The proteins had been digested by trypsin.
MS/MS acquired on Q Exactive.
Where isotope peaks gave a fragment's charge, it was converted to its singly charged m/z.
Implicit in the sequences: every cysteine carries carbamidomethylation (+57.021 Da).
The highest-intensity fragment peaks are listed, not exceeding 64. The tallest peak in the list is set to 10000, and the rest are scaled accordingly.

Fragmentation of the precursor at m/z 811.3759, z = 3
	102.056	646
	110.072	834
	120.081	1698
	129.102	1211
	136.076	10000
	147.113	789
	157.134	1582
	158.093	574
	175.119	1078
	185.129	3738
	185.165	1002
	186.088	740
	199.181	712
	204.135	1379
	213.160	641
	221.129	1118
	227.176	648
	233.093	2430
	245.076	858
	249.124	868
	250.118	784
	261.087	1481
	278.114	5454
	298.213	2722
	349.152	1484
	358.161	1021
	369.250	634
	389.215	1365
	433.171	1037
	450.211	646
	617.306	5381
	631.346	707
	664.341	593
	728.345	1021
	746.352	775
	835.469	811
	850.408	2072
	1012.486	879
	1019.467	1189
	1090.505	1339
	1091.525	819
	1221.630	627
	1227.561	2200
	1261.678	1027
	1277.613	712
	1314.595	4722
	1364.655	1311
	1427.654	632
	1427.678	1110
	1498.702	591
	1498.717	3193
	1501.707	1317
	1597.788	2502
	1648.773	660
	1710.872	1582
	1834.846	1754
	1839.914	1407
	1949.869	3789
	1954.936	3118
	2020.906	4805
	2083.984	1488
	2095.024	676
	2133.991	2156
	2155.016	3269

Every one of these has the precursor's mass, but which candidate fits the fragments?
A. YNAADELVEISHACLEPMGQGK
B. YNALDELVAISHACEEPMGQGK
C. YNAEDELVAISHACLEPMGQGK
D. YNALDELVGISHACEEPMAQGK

C, that is, YNAEDELVAISHACLEPMGQGK.

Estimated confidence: 0.99
Explained peaks: immonium E = 102.056 | immonium H = 110.072 | y1-H2O = 129.102 | immonium Y = 136.076 | y1 = 147.113 | internal-AI-CO = 157.134 | internal-NA-CO = 158.093 | internal-AI = 185.129 | internal-LV-CO = 185.165 | internal-NA = 186.088 | y2 = 204.135 | internal-LV = 213.160 | internal-ED = 245.076 | a2 = 250.118 | b2-NH3 = 261.087 | b2 = 278.114 | b3 = 349.152 | internal-DEL = 358.161 | y4 = 389.215 | y6 = 617.306 | y7-H2O = 728.345 | y7 = 746.352 | y9 = 1019.467 | y10 = 1090.505 | y11 = 1227.561 | y12 = 1314.595 | y13 = 1427.678 | y14 = 1498.717 | y15 = 1597.788 | y16 = 1710.872 | y17 = 1839.914 | y18 = 1954.936 | y19 = 2083.984 | y20 = 2155.016